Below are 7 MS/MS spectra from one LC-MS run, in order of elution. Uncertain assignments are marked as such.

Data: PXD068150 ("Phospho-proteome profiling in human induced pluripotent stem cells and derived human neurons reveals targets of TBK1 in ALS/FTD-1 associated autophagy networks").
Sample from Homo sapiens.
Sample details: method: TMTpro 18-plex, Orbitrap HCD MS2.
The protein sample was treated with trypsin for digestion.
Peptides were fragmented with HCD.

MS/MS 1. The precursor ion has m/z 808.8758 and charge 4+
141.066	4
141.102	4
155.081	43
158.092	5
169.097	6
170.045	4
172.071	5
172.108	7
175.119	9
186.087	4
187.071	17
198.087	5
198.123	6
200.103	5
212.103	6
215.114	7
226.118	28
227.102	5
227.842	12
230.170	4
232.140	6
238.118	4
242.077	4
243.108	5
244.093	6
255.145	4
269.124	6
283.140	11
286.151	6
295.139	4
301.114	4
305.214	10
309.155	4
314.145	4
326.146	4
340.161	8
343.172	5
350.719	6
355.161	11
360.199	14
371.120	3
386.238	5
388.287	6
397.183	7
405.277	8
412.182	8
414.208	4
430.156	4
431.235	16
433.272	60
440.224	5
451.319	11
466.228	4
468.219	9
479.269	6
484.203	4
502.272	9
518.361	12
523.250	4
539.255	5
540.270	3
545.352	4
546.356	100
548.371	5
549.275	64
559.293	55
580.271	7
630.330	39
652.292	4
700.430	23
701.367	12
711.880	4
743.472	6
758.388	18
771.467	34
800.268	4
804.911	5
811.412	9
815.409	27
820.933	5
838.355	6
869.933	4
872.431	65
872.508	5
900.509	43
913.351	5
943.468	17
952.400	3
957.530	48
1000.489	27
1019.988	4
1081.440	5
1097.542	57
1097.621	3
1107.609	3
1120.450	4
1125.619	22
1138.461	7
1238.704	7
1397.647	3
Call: (+304.21)-QLPGAEGPAIS(+79.97)DGEEGGGEPGAGGGAAGAAGAGR
Assignment confidence: very strong, 99%
Bonds covered: 23 of 33
Ions assigned:
- 141.102: int PA-CO
- 155.081: int PG
- 158.092: y1-NH3
- 169.097: int PA
- 172.071: int GGG
- 175.119: y1
- 186.087: int GAG
- 187.071: int EG
- 200.103: int GAA
- 215.114: y2-NH3
- 226.118: int PGA
- 227.102: int EP
- 232.140: y2
- 243.108: int GAGG
- 244.093: int EGG
- 283.140: int PGAG
- 286.151: y3-NH3
- 301.114: int EGGG
- 305.214: cleaved tag
- 340.161: int PGAGG
- 343.172: y4-NH3
- 355.161: int PGAE
- 360.199: y4
- 397.183: int PGAGGG
- 405.277: a1
- 412.182: int PGAEG
- 414.208: y5-NH3
- 431.235: y5
- 433.272: b1
- 502.272: y6
- 518.361: a2
- 546.356: b2
- 549.275: y15^2
- 559.293: y7
- 630.330: y8
- 700.430: b4
- 701.367: y9
- 743.472: a5
- 758.388: y10
- 771.467: b5
- 815.409: y11
- 872.431: y12
- 872.508: a6
- 900.509: b6
- 943.468: y13
- 957.530: b7
- 1000.489: y14
- 1081.440: y26-NH3^2
- 1097.542: y15
- 1097.621: a9
- 1107.609: b9-H2O
- 1125.619: b9
- 1238.704: b10
- 1397.647: y19

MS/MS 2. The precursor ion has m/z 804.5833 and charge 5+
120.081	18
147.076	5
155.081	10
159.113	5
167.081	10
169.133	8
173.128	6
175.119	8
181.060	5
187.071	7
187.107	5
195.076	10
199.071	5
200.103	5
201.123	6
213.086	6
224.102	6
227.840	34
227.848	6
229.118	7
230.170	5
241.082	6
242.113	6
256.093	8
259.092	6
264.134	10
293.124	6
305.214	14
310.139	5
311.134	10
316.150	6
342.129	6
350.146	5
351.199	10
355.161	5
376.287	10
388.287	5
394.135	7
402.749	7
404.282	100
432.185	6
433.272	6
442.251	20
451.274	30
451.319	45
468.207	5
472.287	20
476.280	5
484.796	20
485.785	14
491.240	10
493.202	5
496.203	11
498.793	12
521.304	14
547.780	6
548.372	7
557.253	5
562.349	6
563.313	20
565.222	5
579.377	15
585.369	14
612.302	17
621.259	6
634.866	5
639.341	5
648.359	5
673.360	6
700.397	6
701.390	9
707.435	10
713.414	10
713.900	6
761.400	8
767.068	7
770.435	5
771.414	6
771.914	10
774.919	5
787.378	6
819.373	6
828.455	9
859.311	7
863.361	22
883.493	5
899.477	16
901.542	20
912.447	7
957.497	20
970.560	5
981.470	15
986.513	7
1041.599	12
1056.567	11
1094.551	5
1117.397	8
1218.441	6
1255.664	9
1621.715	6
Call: (+304.21)-VPPDGESM(+15.99)EEETPGSSVESLDASVQAS(+79.97)PPQQK(+304.21) selected as M+2
Assignment confidence: very strong, 99%
Bonds covered: 11 of 31
Ions assigned:
- 224.102: int PGS-H2O
- 242.113: int PGS
- 305.214: cleaved tag
- 310.139: int PPD
- 316.150: int SVE
- 376.287: a1
- 402.749: y4^2
- 404.282: b1
- 451.274: y5^2
- 451.319: y1
- 485.785: y6-H3PO4^2
- 496.203: int PPDGE
- 521.304: y7-H3PO4^2
- 557.253: int PGSSVE
- 562.349: y2-NH3
- 579.377: y2
- 634.866: y9-H3PO4^2
- 707.435: y3
- 713.414: b4
- 713.900: y11-H3PO4^2
- 770.435: b5
- 771.414: y12-H3PO4^2
- 771.914: y12-H3PO4^2+i
- 899.477: b6
- 901.542: y5
- 970.560: y6-H3PO4
- 986.513: b7
- 1041.599: y7-H3PO4
- 1621.715: b12

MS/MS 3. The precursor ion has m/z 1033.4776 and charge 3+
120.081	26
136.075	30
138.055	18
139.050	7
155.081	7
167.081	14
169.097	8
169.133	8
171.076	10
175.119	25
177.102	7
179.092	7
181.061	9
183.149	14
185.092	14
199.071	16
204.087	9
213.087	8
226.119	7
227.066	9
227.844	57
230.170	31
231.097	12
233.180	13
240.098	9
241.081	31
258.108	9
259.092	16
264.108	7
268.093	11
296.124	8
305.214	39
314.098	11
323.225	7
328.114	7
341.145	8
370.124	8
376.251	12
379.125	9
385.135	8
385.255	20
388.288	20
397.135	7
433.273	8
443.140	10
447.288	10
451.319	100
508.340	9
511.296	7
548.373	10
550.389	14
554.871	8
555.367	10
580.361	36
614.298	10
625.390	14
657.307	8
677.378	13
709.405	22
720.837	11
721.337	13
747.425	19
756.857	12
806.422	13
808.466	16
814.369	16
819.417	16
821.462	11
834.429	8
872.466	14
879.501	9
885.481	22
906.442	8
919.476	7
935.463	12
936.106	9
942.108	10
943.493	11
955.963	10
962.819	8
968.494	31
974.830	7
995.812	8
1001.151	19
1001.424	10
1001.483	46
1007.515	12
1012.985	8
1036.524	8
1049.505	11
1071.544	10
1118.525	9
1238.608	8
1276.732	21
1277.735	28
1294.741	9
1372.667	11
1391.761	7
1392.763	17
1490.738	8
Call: (+304.21)-AATEEENS(+79.97)HGQAN(+0.98)GLLNAPS(+79.97)LGSPIR
Assignment confidence: moderate, 75%
Could also be: (+304.21)-AATEEENS(+79.97)HGQANGLLNAPSLGS(+79.97)PIR selected as M+1 - very weak, 5%
Ions assigned for the leading candidate:
- 175.119: y1
- 305.214: cleaved tag
- 376.251: b1
- 385.255: y3
- 447.288: b2
- 511.296: y5-H2O
- 677.378: b4
- 720.837: b11-H3PO4^2
- 721.337: b11-H3PO4^2+i
- 806.422: b5
- 808.466: y8-H3PO4
- 879.501: y9-H3PO4
- 906.442: y8
- 935.463: b6
- 1049.505: b7
- 1118.525: b8-H3PO4
- 1276.732: y13-H3PO4
- 1277.735: y13-H3PO4+i
- 1391.761: y14-H3PO4

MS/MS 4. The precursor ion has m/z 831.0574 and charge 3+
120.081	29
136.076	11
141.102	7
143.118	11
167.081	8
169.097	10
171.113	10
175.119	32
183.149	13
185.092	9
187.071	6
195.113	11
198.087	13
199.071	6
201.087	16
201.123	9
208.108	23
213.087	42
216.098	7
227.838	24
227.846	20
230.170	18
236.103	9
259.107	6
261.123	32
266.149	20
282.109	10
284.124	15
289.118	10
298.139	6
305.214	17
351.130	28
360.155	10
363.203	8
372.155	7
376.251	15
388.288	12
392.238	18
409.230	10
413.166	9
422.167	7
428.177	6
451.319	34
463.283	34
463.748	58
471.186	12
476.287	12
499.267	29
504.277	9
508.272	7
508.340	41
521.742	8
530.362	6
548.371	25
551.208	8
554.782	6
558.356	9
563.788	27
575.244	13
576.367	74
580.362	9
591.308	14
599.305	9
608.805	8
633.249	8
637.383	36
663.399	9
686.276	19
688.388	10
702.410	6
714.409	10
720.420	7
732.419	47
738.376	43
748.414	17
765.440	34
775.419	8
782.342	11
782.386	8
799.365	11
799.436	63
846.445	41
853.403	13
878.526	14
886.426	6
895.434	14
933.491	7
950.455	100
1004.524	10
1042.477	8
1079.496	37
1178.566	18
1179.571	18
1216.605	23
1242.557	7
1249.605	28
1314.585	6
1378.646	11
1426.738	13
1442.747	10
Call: (+304.21)-ASLSS(+79.97)PDAEAVEPDFSSIER
Assignment confidence: very strong, 98%
Bonds covered: 15 of 19
Ions assigned:
- 120.081: imm(F)
- 175.119: y1
- 284.124: int PDA
- 305.214: cleaved tag
- 360.155: int PDF
- 376.251: b1
- 413.166: int PDAE
- 463.283: b2
- 504.277: y4
- 548.371: a3
- 558.356: b3-H2O
- 576.367: b3
- 591.308: y5
- 663.399: b4
- 732.419: b5-H3PO4
- 738.376: y6
- 853.403: y7
- 950.455: y8
- 1042.477: b7
- 1079.496: y9
- 1178.566: y10
- 1179.571: y10+i
- 1242.557: b9
- 1249.605: y11
- 1378.646: y12

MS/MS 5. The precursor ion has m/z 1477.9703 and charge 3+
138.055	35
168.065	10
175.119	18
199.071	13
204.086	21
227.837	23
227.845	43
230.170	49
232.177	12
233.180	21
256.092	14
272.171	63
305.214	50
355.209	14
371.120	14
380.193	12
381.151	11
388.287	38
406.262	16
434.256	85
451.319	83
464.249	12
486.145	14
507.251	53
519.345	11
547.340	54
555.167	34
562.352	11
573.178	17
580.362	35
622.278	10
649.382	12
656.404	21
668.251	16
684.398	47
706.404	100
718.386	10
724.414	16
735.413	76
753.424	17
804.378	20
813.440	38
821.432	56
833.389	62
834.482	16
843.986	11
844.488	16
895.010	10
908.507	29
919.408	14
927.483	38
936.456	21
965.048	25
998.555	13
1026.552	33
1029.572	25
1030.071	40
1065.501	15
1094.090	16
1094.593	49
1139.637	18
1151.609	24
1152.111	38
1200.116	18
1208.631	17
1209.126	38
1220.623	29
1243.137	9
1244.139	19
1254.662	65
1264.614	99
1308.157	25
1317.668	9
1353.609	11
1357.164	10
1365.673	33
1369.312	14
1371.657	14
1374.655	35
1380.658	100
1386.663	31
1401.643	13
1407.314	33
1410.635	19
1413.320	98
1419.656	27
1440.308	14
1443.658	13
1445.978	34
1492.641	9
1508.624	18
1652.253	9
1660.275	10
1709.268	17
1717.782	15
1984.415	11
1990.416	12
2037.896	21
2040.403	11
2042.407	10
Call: (+304.21)-ELHENVLDK(+304.21)ELEENDS(+79.97)ENS(+79.97)EFEDDGS(+79.97)EK(+304.21)
Assignment confidence: strong, 95%
Bonds covered: 18 of 27
Ions assigned:
- 305.214: cleaved tag
- 380.193: int LHE
- 381.151: int HEN
- 406.262: a1
- 434.256: b1
- 451.319: y1
- 464.249: b5^2
- 519.345: a2
- 547.340: b2
- 562.352: y2-H2O
- 580.362: y2
- 649.382: y3-H3PO4
- 656.404: a3
- 684.398: b3
- 706.404: y4-H3PO4
- 804.378: y4
- 813.440: b4
- 821.432: y5-H3PO4
- 843.986: b9^2
- 844.488: b9^2+i
- 908.507: b10^2
- 919.408: y5
- 927.483: b5
- 936.456: y6-H3PO4
- 965.048: b11^2
- 998.555: a6
- 1026.552: b6
- 1029.572: b12^2
- 1030.071: b12^2+i
- 1065.501: y7-H3PO4
- 1094.090: b13^2
- 1139.637: b7
- 1200.116: b15-NH3^2
- 1208.631: b15^2
- 1209.126: b15^2+i
- 1243.137: b16-H3PO4^2
- 1254.662: b8

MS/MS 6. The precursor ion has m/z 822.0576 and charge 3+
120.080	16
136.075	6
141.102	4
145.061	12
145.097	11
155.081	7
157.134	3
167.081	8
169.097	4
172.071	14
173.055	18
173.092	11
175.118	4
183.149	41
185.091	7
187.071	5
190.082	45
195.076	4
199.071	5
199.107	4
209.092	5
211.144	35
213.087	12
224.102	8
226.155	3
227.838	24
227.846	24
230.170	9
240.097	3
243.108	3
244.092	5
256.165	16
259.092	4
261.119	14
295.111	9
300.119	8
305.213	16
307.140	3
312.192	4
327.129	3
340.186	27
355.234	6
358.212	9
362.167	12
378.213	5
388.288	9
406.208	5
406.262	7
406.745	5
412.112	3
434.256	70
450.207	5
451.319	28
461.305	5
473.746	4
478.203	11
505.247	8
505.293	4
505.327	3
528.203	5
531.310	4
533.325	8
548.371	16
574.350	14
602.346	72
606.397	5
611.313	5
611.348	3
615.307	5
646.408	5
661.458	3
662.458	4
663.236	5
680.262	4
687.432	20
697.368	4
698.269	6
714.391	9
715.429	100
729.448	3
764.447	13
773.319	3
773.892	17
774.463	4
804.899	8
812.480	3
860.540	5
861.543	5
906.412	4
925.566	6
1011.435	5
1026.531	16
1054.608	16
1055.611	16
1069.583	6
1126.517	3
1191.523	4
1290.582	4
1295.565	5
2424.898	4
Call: (+304.21)-EPALPLEPDSGGNTS(+79.97)PGVTANG
Assignment confidence: moderate, 75%
Could also be: (+304.21)-EPALPLEPDS(+79.97)GGNTSPGVTANG - very weak, 15%; (+304.21)-EPALPLEPDSGGNT(+79.97)SPGVTANG - very weak, 10%
Too few site-determining ions to place the modification firmly.
Ions assigned for the leading candidate:
- 172.071: y2-H2O
- 173.055: y2-NH3
- 190.082: y2
- 243.108: y3-H2O
- 244.092: y3-NH3
- 261.119: y3
- 300.119: int PDS
- 305.213: cleaved tag
- 340.186: int PLE
- 362.167: y4
- 406.262: a1
- 434.256: b1
- 528.203: int PDSGGN
- 531.310: b2
- 574.350: a3
- 602.346: b3
- 615.307: y7
- 687.432: a4
- 715.429: b4
- 812.480: b5
- 925.566: b6
- 1054.608: b7
- 1055.611: b7+i

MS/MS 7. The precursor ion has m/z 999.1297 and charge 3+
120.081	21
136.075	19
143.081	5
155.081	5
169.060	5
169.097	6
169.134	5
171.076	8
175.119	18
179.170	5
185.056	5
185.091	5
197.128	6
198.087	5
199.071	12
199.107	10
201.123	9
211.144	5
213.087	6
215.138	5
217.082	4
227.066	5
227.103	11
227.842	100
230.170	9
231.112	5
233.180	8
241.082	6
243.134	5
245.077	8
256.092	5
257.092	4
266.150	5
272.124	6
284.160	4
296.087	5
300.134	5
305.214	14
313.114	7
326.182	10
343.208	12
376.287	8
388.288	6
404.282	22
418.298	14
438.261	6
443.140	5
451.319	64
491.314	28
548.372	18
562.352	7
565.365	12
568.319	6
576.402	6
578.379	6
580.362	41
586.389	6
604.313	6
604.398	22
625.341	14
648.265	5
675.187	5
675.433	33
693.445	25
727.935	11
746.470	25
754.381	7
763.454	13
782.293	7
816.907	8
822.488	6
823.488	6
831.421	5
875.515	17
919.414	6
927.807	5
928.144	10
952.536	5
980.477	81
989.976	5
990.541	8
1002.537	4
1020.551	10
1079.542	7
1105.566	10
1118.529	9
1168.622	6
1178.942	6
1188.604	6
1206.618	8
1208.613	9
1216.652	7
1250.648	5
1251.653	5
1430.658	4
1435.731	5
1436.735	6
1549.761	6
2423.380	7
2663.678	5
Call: (+304.21)-VSIAAEDDTLDNT(+79.97)FS(+79.97)EELEK(+304.21) selected as M+1
Assignment confidence: moderate, 75%
Could also be: (+304.21)-VSIAAEDDTLDN(+0.98)T(+79.97)FS(+79.97)EELEK(+304.21) - very weak, 10%; (+304.21)-VSIAAEDDT(+79.97)LDNTFS(+79.97)EELEK(+304.21) selected as M+1 - very weak, 10%
Ions assigned for the leading candidate:
- 120.081: imm(F)
- 272.124: int AAE
- 305.214: cleaved tag
- 376.287: a1
- 404.282: b1
- 451.319: y1
- 491.314: b2
- 562.352: y2-H2O
- 576.402: a3
- 580.362: y2
- 586.389: b3-H2O
- 604.398: b3
- 675.433: b4
- 693.445: y3
- 746.470: b5
- 822.488: y4
- 823.488: y4+i
- 875.515: b6
- 990.541: b7
- 1020.551: y6-H3PO4
- 1105.566: b8
- 1118.529: y6
- 1188.604: b9-H2O
- 1206.618: b9